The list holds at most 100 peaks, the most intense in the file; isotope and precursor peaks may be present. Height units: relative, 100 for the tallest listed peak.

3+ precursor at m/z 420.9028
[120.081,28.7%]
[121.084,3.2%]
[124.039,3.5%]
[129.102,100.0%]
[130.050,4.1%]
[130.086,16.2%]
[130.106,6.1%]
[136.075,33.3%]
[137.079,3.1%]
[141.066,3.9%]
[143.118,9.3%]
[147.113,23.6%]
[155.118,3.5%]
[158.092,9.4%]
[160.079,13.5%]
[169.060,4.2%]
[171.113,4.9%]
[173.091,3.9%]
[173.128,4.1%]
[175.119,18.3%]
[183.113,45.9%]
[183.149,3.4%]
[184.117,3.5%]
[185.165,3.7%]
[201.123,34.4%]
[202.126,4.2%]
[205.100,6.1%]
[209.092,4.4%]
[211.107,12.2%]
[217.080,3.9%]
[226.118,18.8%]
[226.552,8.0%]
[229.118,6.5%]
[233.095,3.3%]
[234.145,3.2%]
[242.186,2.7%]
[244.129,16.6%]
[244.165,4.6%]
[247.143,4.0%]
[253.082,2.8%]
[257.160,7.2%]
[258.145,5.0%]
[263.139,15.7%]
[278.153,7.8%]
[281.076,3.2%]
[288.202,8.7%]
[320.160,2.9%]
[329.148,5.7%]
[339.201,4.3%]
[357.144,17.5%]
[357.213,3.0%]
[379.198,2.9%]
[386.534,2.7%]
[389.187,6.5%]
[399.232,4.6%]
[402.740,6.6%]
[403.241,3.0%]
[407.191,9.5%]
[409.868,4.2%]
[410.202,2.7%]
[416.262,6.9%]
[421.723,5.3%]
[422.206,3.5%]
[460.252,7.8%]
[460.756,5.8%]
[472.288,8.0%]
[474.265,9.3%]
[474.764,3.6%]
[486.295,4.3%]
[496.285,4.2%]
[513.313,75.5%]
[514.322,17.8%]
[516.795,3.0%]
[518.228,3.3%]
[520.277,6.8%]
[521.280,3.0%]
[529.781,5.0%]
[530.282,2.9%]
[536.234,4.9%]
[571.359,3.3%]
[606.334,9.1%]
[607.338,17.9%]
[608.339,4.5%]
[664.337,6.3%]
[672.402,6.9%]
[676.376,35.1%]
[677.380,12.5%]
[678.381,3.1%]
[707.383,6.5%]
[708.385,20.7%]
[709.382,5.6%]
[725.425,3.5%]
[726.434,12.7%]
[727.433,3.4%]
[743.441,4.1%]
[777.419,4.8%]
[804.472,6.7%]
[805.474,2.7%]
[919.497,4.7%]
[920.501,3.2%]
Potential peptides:
- EVLDKYPQIR (very strong)
Calculated monoisotopic mass: 1259.6874 Da
Precursor mass error: -0.6 ppm
Bond coverage: 8 of 9
Organism: Fervidobacterium pennivorans
Measured neutral mass: 1259.687 Da
Ion assignments:
- 136.075: imm. Y
- 137.079: imm. Y isotope
- 158.092: y1-17
- 175.119: y1
- 201.123: a2
- 202.126: a2 isotope
- 211.107: b2-18
- 229.118: b2
- 257.160: y4^2
- 288.202: y2
- 339.201: int(PQI)
- 357.213: int(LDK)
- 399.232: y3-17
- 402.740: y6^2
- 403.241: y6^2 isotope
- 407.191: int(DKY)
- 416.262: y3
- 460.252: y7^2
- 460.756: y7^2 isotope
- 496.285: y4-17
- 513.313: y4
- 514.322: y4 isotope
- 516.795: y8^2
- 520.277: int(LDKY)
- 521.280: int(LDKY) isotope
- 676.376: y5
- 677.380: y5 isotope
- 678.381: y5 2nd isotope
- 804.472: y6
- 805.474: y6 isotope
- 919.497: y7
- 920.501: y7 isotope
Likely interfering peptide: VATVSLPR/2 at m/z 421.76, with b2 171.113, y4 472.288, y5 571.359, y6 672.402, y7 743.441

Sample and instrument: The sample was sourced from Fervidobacterium pennivorans DSM 9078. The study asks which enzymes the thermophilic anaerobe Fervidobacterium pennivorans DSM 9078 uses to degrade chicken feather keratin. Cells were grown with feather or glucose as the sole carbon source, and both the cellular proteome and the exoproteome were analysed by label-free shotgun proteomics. Conditions of this sample: strain: DSM 9078; genome: CP003260. Cleavage enzyme: trypsin. The data come from Orbitrap Exploris 480.